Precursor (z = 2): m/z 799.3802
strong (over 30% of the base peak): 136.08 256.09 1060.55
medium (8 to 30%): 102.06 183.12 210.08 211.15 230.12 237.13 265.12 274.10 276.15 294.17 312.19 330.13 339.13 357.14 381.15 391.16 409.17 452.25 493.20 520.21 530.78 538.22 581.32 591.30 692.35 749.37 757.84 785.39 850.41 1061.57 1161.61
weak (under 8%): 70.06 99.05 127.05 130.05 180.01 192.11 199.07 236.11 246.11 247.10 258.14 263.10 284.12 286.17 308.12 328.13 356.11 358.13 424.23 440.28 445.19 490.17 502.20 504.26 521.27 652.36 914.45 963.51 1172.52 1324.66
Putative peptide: GSEYTPLTGTSIDEK - almost certain, 99%
PTMs: none
Calculated monoisotopic mass: 1596.7519 Da
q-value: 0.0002
Protein match: Dihydrolipoyl dehydrogenase (LOC102655391, A0A7M7MTH1)
Location: 182-196
Taxon: Apis mellifera
Termini: one end was not made by the enzyme
Interpreted peaks: 70.06 imm. P, 102.06 imm. E, 127.05 b2-H2O, 136.08 imm. Y, 211.15 internal PL, 246.11 a3, 256.09 b3-H2O, 258.14 y2-H2O, 265.12 internal YT, 274.10 b3, 276.15 y2, 312.19 internal TPL, 504.26 y4, 520.21 b5-H2O, 530.78 y10++, 538.22 b5, 581.32 y11++, 591.30 y5, 692.35 y6, 749.37 y7, 850.41 y8, 963.51 y9, 1060.55 y10, 1161.61 y11, 1324.66 y12

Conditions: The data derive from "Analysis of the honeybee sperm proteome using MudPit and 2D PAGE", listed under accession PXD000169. Species sampled: Apis mellifera. Recorded for this sample: material: sperm; time: adult male, 2-3 weeks after emergence; method: MudPIT, strong cation exchange then C18, Agilent QTOF. Digested with trypsin.